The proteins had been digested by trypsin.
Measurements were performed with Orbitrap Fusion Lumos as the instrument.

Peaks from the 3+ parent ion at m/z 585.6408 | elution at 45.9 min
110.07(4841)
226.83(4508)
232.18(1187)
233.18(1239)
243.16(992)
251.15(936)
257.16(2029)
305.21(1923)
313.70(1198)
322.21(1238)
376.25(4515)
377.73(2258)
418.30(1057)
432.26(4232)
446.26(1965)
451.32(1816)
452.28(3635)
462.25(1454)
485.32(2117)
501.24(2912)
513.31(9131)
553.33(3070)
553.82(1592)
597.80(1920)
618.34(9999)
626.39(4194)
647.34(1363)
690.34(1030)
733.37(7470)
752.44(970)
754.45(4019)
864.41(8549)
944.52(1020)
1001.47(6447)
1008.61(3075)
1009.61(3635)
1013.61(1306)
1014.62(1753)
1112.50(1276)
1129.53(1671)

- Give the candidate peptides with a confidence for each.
  [TMTpro]-AHLQHMDGVMVGR
ID confidence: 99%
Competing matches: -

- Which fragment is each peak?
  imm. H 110.07; int HL 251.15; b2^2 257.16; whole tag 305.21; b3^2 313.70; b1 376.25; b4^2 377.73; b5^2 446.26; y4 462.25; a2 485.32; y9^2 501.24; b2 513.31; b8^2 597.80; y6 618.34; b3 626.39; b9^2 647.34; y12^2 690.34; y7 733.37; b4 754.45; y8 864.41; y9 1001.47; y10-NH3 1112.50; y10 1129.53